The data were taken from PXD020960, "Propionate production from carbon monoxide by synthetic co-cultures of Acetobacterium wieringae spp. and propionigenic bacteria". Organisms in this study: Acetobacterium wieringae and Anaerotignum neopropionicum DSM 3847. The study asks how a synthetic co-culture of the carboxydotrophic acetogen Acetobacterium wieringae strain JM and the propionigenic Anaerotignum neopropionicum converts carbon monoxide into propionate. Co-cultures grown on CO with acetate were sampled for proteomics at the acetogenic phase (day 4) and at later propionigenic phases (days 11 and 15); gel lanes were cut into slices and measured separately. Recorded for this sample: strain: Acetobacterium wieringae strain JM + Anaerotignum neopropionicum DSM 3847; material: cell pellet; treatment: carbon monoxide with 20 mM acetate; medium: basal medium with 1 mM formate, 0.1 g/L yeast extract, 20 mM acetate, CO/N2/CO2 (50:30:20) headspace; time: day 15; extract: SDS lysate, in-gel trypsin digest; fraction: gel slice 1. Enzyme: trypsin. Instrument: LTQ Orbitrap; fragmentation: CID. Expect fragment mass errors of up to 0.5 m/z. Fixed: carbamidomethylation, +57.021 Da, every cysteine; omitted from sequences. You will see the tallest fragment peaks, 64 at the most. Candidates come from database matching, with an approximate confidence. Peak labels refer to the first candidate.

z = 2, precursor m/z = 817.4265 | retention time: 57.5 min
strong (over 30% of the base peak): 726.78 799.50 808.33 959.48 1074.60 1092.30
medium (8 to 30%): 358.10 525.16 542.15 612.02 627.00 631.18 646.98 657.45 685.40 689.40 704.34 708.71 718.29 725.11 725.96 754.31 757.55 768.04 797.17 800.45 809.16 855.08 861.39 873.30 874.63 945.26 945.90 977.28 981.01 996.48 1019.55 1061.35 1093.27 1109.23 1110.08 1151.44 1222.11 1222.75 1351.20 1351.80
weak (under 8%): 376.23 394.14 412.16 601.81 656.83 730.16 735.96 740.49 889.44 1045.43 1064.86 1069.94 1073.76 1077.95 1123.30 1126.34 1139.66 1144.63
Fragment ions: 977.28 (y8); 1092.30 (y9 +D); 542.15 (b6); 657.45 (b7 +D); 754.31 (b8 +P); 996.48 (b10 +LE); 1222.75 (b12 +LI); 1351.80 (b13 +E); 394.14 (y3-H2O); 525.16 (y4 or b6-NH3); 808.33 (precursor-H2O++); 1093.27 (y9 isotope)
Peptide: SLGNGIDPLELIETY (90%)
Modifications: none
Molecular formula: C73H116N16O26
Monoisotopic mass: 1632.8247 Da
Error: +8.4 ppm
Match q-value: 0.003
From protein: Valine--tRNA ligase (valS, A0ABY6HJ59)
Location: 530-544
Organism: Acetobacterium wieringae
Termini: one end was not made by the enzyme
Order taken from the database: S1-I6, L9-E10, T14-Y15